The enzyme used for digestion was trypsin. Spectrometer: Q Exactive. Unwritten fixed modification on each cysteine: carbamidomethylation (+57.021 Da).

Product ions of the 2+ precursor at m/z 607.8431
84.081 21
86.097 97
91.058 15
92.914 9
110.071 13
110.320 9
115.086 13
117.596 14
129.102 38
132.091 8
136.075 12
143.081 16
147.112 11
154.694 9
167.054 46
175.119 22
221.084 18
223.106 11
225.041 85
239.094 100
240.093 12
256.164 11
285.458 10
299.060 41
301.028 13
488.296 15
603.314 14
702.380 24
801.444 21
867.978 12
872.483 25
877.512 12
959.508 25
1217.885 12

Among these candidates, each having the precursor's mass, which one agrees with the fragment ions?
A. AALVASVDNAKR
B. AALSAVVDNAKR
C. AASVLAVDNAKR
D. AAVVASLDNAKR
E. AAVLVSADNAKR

It is B, AALSAVVDNAKR. Totals of matched b and y ions: 7 for A, 9 for B, 5 for C, 4 for D and 4 for E.

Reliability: 0.99
Labelled peaks: 84.081 = K-NH3 immonium; 86.097 = L/I immonium; 115.086 = a2; 143.081 = b2; 175.119 = y1; 256.164 = b3; 488.296 = y4; 603.314 = y5; 702.380 = y6; 801.444 = y7; 872.483 = y8; 959.508 = y9